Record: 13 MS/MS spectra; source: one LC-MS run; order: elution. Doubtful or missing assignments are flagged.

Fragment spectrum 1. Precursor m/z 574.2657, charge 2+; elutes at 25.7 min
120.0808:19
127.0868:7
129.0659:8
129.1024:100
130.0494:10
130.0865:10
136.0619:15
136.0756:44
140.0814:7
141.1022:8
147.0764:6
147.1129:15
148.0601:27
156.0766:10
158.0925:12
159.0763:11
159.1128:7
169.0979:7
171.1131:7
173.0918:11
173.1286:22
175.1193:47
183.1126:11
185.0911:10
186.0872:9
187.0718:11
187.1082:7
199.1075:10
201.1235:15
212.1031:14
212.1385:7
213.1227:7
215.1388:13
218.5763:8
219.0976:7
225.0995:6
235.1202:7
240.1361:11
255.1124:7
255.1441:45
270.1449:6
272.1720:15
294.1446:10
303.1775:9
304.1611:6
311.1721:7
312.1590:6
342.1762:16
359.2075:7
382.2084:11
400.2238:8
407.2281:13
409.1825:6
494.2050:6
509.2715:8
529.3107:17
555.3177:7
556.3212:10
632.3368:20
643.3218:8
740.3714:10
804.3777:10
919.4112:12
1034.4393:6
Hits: {"LDDGDSIEQR": "very strong, 99%"}
Modified residues: none | Chemical formula: C45H74N14O21 | Matched intensity: 15% | Bond coverage: 6 of 9 | Order not shown by the fragments: G4-D5, S6-E8
Explained peaks: 175.1193 is y1 +R; 303.1775 is y2 +Q; 632.3368 is y5 +SIE; 804.3777 is y7 +GD; 919.4112 is y8 +D; 1034.4393 is y9 +D; 158.0925 is y1-NH3; 201.1235 is a2

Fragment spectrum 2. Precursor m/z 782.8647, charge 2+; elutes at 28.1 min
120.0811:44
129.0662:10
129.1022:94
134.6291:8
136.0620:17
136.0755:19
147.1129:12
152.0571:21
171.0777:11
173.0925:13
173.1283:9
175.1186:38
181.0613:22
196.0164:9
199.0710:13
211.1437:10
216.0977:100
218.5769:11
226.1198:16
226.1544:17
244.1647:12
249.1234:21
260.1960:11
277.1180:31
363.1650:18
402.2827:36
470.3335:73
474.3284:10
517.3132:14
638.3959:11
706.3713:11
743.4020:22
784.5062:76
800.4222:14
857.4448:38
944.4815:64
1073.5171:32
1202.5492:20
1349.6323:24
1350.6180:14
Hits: {"SQFEESGGPEDKVR": "very strong, 99%"}
Modified residues: none | Chemical formula: C65H101N19O26 | Matched intensity: 51% | Bond coverage: 10 of 13 | Order not shown by the fragments: S1-Q2, P9-E10, K12-V13
Explained peaks: 175.1186 is y1 +R; 402.2827 is y3 +KV; 517.3132 is y4 +D; 743.4020 is y6 +PE; 800.4222 is y7 +G; 857.4448 is y8 +G; 944.4815 is y9 +S; 1073.5171 is y10 +E; 1202.5492 is y11 +E; 1349.6323 is y12 +F; 216.0977 is b2 +SQ; 363.1650 is b3 +F; 199.0710 is b2-NH3; 249.1234 is int. FE-CO; 277.1180 is int. FE; 120.0811 is immonium F

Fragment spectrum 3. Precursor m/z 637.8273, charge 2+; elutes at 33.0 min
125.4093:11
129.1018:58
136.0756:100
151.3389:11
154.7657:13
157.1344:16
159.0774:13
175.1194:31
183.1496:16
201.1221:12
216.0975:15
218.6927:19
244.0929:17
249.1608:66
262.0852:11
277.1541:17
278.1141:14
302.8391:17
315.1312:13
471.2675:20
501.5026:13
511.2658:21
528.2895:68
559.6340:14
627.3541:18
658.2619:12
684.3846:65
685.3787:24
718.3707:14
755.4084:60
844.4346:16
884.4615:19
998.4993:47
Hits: {"LYNEAGVGPQAR": "very strong, 99%"}
Modified residues: none | Chemical formula: C55H87N17O18 | Matched intensity: 67% | Bond coverage: 8 of 11 | Order not shown by the fragments: L1-Y2, P9-A11
Explained peaks: 175.1194 is y1 +R; 471.2675 is y4 +PQA; 528.2895 is y5 +G; 627.3541 is y6 +V; 684.3846 is y7 +G; 755.4084 is y8 +A; 884.4615 is y9 +E; 998.4993 is y10 +N; 277.1541 is b2 +LY; 511.2658 is y5-NH3; 249.1608 is a2; 216.0975 is int. NE-CO; 244.0929 is int. NE; 278.1141 is int. YN; 315.1312 is int. NEA; 136.0756 is immonium Y

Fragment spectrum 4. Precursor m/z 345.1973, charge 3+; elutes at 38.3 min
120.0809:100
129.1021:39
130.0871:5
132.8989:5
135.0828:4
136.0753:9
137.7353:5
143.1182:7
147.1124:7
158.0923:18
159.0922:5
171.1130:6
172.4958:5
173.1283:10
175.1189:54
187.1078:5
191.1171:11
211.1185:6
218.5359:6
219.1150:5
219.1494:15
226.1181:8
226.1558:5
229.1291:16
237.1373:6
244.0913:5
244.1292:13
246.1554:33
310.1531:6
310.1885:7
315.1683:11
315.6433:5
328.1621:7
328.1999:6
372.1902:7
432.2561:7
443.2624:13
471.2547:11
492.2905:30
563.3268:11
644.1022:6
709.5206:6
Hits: {"KDAGVAFVAR": "very strong, 99%"}
Modified residues: none | Chemical formula: C46H76N14O13 | Matched intensity: 64% | Bond coverage: 7 of 9 | Order not shown by the fragments: K1-D2, F7-V8
Explained peaks: 175.1189 is y1 +R; 246.1554 is y2 +A; 492.2905 is y4 +FV; 563.3268 is y5 +A; 244.1292 is b2 +KD; 315.1683 is b3 +A; 372.1902 is b4 +G; 471.2547 is b5 +V; 158.0923 is y1-NH3; 229.1291 is y2-NH3; 328.1999 is y3-NH3; 226.1181 is b2-H2O; 443.2624 is a5; 143.1182 is int. VA-CO; 171.1130 is int. VA; 244.0913 is int. DAG; 120.0809 is immonium F

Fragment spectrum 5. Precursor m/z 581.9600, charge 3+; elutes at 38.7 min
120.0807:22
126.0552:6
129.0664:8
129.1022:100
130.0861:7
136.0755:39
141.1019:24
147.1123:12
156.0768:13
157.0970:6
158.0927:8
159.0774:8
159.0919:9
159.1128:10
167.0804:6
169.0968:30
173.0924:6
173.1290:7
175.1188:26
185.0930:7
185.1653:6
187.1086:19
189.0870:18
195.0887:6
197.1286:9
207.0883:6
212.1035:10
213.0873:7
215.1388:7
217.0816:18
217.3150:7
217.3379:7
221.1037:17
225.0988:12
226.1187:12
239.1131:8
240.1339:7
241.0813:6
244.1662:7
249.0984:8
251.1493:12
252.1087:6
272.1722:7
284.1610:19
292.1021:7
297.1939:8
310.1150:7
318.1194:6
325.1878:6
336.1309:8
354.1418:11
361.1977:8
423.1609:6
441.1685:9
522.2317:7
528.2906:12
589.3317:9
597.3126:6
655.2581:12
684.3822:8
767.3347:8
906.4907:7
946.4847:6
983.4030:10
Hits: {"DTHSVDVDNHIVKPAP": "strong, 90%"}
Modified residues: none | Chemical formula: C75H118N22O26 | Matched intensity: 22% | Bond coverage: 7 of 15 | Order not shown by the fragments: D1-T2, V5-D6, V7-N9, H10-K13, A15-P16
Explained peaks: 187.1086 is y2 +AP; 284.1610 is y3 +P; 217.0816 is b2 +DT; 354.1418 is b3 +H; 441.1685 is b4 +S; 655.2581 is b6 +VD; 983.4030 is b9 +VDN; 169.0968 is y2-H2O; 336.1309 is b3-H2O; 423.1609 is b4-H2O; 522.2317 is b5-H2O; 189.0870 is a2

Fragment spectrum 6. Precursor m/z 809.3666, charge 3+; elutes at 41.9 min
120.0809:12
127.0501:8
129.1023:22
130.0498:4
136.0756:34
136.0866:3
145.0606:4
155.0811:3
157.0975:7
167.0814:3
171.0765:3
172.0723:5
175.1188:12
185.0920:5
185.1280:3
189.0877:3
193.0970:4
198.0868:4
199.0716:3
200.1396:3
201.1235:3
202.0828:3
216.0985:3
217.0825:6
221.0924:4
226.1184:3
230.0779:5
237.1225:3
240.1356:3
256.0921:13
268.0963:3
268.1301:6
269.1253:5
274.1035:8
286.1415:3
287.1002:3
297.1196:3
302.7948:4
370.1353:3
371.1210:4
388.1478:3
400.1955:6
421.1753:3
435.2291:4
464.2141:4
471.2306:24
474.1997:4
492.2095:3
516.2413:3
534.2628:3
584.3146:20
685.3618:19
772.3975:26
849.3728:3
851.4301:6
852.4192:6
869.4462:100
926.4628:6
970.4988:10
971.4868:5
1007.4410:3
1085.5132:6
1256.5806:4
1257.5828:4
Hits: {"GSEFAKDNTGYGNDTPSTLAN(-17.03)GAR": "moderate, 70%"}
Explained peaks: 175.1188 is y1 +R; 400.1955 is y4 +N(-17.03)GA; 471.2306 is y5 +A; 584.3146 is y6 +L; 685.3618 is y7 +T; 772.3975 is y8 +S; 869.4462 is y9 +P; 435.2291 is y9++; 970.4988 is y10 +T; 1085.5132 is y11 +D; 1256.5806 is y13 +GN; 145.0606 is b2 +GS; 274.1035 is b3 +E; 421.1753 is b4 +F; 492.2095 is b5 +A; 849.3728 is b8 +KDN; 1007.4410 is b10 +TG; 851.4301 is y9-H2O; 852.4192 is y9-NH3; 534.2628 is y11-H2O++; 127.0501 is b2-H2O; 256.0921 is b3-H2O; 474.1997 is b5-H2O; 464.2141 is a5; 157.0975 is int. PS-CO; 167.0814 is int. PS-H2O; 171.0765 is int. ST-H2O; 172.0723 is int. GN; 185.0920 is int. PS; 185.1280 is int. LA; 189.0877 is int. ST; 193.0970 is int. GY-CO; 198.0868 is int. NT-H2O; 199.0716 is int. SE-H2O; 200.1396 is int. AK; 202.0828 is int. DN-CO; 216.0985 is int. NT; 217.0825 is int. SE; 221.0924 is int. GY; 230.0779 is int. DN; 268.1301 is int. TPS-H2O; 286.1415 is int. TPS; 287.1002 is int. GND; 297.1196 is int. AN(-17.03)GA; 388.1478 is int. DNTG; 120.0809 is immonium F; 136.0756 is immonium Y; 1257.5828 is y13 13C

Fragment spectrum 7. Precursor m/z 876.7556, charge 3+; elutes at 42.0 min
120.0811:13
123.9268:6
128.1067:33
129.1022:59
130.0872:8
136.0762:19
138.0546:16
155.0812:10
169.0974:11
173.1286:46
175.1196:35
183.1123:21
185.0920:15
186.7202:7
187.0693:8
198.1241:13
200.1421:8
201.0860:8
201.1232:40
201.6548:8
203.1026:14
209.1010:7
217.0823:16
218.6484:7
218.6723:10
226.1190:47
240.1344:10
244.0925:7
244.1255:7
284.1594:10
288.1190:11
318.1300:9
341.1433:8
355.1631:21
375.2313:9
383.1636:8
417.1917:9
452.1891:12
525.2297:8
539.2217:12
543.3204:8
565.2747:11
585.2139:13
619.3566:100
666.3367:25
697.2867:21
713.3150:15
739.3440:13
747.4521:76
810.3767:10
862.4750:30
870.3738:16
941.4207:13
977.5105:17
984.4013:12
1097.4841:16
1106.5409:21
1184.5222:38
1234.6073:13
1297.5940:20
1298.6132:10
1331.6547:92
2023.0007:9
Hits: {"VTTDAASSHAENIPQEDDKPFTVR": "very strong, 99%"}
Modified residues: none | Chemical formula: C111H174N32O42 | Matched intensity: 67% | Bond coverage: 13 of 23 | Order not shown by the fragments: V1-T2, T3-D4, A5-A10, E11-N12, P20-F21, T22-V23
Explained peaks: 175.1196 is y1 +R; 375.2313 is y3 +TV; 619.3566 is y5 +PF; 747.4521 is y6 +K; 862.4750 is y7 +D; 977.5105 is y8 +D; 1106.5409 is y9 +E; 1234.6073 is y10 +Q; 1331.6547 is y11 +P; 666.3367 is y11++; 201.1232 is b2 +VT; 417.1917 is b4 +TD; 941.4207 is b10; 1184.5222 is b12 +EN; 1297.5940 is b13 +I; 183.1123 is b2-H2O; 284.1594 is b3-H2O; 173.1286 is a2; 185.0920 is int. TT-H2O; 187.0693 is int. DA; 198.1241 is int. PQ-CO; 201.0860 is int. AE; 203.1026 is int. TT; 209.1010 is int. HA; 217.0823 is int. TD; 226.1190 is int. PQ; 244.0925 is int. EN; 288.1190 is int. TDA; 318.1300 is int. TTD; 355.1631 is int. PQE; 452.1891 is int. HAEN; 585.2139 is int. PQEDD; 120.0811 is immonium F

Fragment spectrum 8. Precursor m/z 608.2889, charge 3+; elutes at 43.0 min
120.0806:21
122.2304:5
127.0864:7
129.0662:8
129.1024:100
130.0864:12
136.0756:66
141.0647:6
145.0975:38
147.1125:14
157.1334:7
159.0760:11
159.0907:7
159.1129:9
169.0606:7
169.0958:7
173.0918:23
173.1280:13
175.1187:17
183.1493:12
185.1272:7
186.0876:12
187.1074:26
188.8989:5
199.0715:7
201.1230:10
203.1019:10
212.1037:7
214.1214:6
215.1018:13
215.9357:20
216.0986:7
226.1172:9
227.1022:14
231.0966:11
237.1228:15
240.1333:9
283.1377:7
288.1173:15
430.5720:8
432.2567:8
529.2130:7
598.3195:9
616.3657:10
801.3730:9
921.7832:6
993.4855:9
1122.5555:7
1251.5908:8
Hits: {"TADVGQEEDFDAIREK": "very strong, 99%"}
Modified residues: none | Chemical formula: C76H119N21O31 | Matched intensity: 39% | Bond coverage: 8 of 15 | Order not shown by the fragments: T1-A2, V4-Q6, D9-D11, A12-I13, R14-E15
Explained peaks: 147.1125 is y1 +K; 432.2567 is y3 +RE; 616.3657 is y5 +AI; 993.4855 is y8 +DFD; 1122.5555 is y9 +E; 1251.5908 is y10 +E; 173.0918 is b2 +TA; 288.1173 is b3 +D; 129.1024 is y1-H2O; 130.0864 is y1-NH3; 145.0975 is a2; 120.0806 is immonium F

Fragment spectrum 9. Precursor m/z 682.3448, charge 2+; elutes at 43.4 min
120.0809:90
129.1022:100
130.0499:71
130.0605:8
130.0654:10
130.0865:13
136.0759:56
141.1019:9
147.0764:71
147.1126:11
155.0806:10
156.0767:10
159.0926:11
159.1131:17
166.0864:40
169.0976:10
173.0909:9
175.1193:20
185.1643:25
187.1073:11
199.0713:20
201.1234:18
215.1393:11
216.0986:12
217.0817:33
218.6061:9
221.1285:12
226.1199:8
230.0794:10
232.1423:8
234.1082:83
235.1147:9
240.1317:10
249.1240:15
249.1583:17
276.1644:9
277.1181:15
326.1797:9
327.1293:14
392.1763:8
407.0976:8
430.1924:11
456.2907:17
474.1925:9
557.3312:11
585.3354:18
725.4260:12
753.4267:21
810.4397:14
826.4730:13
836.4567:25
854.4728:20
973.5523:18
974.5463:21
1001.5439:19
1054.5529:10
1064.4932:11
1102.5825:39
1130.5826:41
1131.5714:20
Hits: {"LSVREPATFESQ": "very strong, 99%"}
Modified residues: none | Chemical formula: C59H94N16O21 | Matched intensity: 57% | Bond coverage: 9 of 11 | Order not shown by the fragments: L1-S2, P6-A7
Explained peaks: 147.0764 is y1 +Q; 234.1082 is y2 +S; 1064.4932 is y9; 201.1234 is b2 +LS; 456.2907 is b4 +VR; 585.3354 is b5 +E; 753.4267 is b7 +PA; 854.4728 is b8 +T; 1001.5439 is b9 +F; 1130.5826 is b10 +E; 130.0499 is y1-NH3; 216.0986 is y2-H2O; 217.0817 is y2-NH3; 836.4567 is b8-H2O; 725.4260 is a7; 826.4730 is a8; 973.5523 is a9; 1102.5825 is a10; 141.1019 is int. PA-CO; 155.0806 is int. AT-H2O; 159.1131 is int. SV-CO; 169.0976 is int. PA; 173.0909 is int. AT; 187.1073 is int. SV; 221.1285 is int. TF-CO; 249.1240 is int. TF; 277.1181 is int. FE; 120.0809 is immonium F

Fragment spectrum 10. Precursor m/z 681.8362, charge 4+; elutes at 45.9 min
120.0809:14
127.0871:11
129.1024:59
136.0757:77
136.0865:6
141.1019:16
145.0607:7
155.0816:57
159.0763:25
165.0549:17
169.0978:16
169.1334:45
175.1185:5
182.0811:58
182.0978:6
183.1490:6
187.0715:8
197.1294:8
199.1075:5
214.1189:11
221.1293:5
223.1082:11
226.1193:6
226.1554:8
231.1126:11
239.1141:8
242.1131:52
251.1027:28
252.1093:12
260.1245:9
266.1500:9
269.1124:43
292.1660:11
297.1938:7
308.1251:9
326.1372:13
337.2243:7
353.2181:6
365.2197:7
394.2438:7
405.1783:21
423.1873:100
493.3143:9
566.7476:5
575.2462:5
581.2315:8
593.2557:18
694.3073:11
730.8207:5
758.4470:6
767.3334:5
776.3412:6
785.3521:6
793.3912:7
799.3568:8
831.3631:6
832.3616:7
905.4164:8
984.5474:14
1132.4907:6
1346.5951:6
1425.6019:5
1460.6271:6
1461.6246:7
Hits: {"DAYKDTHSVDVDNHIVKPAPVPGSY": "very strong, 99%"}
Modified residues: none | Chemical formula: C121H182N32O40 | Matched intensity: 75% | Bond coverage: 13 of 24 | Order not shown by the fragments: D1-A2, Y3-D5, S8-D10, V11-D12, I15-V16, K17-V21
Explained peaks: 182.0811 is y1 +Y; 269.1124 is y2 +S; 326.1372 is y3 +G; 423.1873 is y4 +P; 187.0715 is b2 +DA; 593.2557 is b5 +YKD; 694.3073 is b6 +T; 831.3631 is b7 +H; 1132.4907 is b10 +SVD; 566.7476 is b10++; 1346.5951 is b12 +VD; 1460.6271 is b13 +N; 730.8207 is b13++; 799.3568 is b14++ +H; 905.4164 is b16++ +IV; 251.1027 is y2-H2O; 308.1251 is y3-H2O; 405.1783 is y4-H2O; 575.2462 is b5-H2O; 159.0763 is a2; 127.0871 is int. PG-CO; 141.1019 is int. PA-CO; 145.0607 is int. GS; 155.0816 is int. PG; 169.0978 is int. PA; 169.1334 is int. PV-CO; 197.1294 is int. PV; 226.1554 is int. KP; 239.1141 is int. TH; 242.1131 is int. PGS; 252.1093 is int. NH; 266.1500 is int. PAP; 292.1660 is int. YK; 297.1938 is int. KPA; 365.2197 is int. PAPV; 394.2438 is int. KPAP; 136.0757 is immonium Y; 1461.6246 is b13 13C

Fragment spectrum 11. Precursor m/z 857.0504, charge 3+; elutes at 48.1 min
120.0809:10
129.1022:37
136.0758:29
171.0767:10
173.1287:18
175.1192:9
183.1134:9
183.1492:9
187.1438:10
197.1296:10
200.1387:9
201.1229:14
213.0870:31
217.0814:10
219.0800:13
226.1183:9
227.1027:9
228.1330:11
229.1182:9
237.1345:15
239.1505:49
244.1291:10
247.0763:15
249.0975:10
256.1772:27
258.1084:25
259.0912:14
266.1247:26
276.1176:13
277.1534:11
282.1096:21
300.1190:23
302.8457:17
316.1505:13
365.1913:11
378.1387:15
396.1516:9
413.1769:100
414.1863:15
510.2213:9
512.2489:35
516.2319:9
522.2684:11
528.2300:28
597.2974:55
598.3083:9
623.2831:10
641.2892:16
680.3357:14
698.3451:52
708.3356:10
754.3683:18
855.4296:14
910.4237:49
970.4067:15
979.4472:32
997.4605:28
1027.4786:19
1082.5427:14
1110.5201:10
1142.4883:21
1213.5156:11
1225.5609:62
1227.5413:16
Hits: {"VRPEDTPDSLDMADGDTLEVHQE": "very strong, 99%"}
Modified residues: none | Chemical formula: C105H165N29O44S | Matched intensity: 74% | Bond coverage: 15 of 22 | Order not shown by the fragments: V1-R2, P3-D5, P7-D8, L10-D11, G15-D16, Q22-E23
Explained peaks: 276.1176 is y2 +QE; 413.1769 is y3 +H; 512.2489 is y4 +V; 641.2892 is y5 +E; 754.3683 is y6 +L; 855.4296 is y7 +T; 1027.4786 is y9 +GD; 1142.4883 is y10 +D; 1213.5156 is y11 +A; 256.1772 is b2 +VR; 597.2974 is b5 +PED; 698.3451 is b6 +T; 910.4237 is b8 +PD; 997.4605 is b9 +S; 1225.5609 is b11 +LD; 258.1084 is y2-H2O; 259.0912 is y2-NH3; 396.1516 is y3-NH3; 623.2831 is y5-H2O; 239.1505 is b2-NH3; 120.0809 is b2-NH3++; 680.3357 is b6-H2O; 979.4472 is b9-H2O; 173.1287 is int. SL-CO; 183.1134 is int. SL-H2O; 201.1229 is int. SL; 213.0870 is int. PD; 217.0814 is int. DT; 219.0800 is int. DM-CO; 227.1027 is int. PE; 229.1182 is int. LD; 237.1345 is int. VH; 247.0763 is int. DM; 266.1247 is int. HQ; 282.1096 is int. PDS-H2O; 300.1190 is int. PDS; 316.1505 is int. DSL; 365.1913 is int. VHQ; 528.2300 is int. PDSLD

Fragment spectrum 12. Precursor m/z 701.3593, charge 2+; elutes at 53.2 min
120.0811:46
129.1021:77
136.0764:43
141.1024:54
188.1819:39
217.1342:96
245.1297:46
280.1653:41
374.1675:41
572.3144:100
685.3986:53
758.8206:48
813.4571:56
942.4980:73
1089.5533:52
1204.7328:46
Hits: {"TNPFEQLAAASPR": "strong, 90%"}
Modified residues: none | Chemical formula: C61H96N18O20 | Matched intensity: 56% | Bond coverage: 4 of 12 | Order not shown by the fragments: T1-F4, A8-R13
Explained peaks: 572.3144 is y6; 685.3986 is y7 +L; 813.4571 is y8 +Q; 942.4980 is y9 +E; 217.1342 is int. PF-CO; 245.1297 is int. PF; 374.1675 is int. PFE; 120.0811 is immonium F

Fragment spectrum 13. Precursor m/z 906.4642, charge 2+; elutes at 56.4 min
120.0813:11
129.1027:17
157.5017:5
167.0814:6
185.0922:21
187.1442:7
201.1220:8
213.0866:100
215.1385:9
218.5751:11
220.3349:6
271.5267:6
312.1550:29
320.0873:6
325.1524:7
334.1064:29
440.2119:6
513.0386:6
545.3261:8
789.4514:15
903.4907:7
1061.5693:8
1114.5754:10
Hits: {"PDVPDVQGTNPFGVLEK": "strong, 90%"}
Modified residues: none | Chemical formula: C81H126N20O27 | Matched intensity: 66% | Bond coverage: 6 of 16 | Order not shown by the fragments: P1-D2, P4-Q7, G8-T9, P11-F12, G13-K17
Explained peaks: 545.3261 is y5; 789.4514 is y7 +PF; 903.4907 is y8 +N; 1061.5693 is y10 +GT; 213.0866 is b2 +PD; 312.1550 is b3 +V; 129.1027 is y1-H2O; 185.0922 is a2; 440.2119 is int. PDVQ; 120.0813 is immonium F

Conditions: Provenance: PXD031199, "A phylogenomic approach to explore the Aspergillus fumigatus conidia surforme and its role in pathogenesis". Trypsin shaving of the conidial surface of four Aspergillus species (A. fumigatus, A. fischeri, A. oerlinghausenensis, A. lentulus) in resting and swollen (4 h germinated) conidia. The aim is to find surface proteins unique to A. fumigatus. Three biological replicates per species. Digestion: trypsin. The instrument used was Q Exactive HF.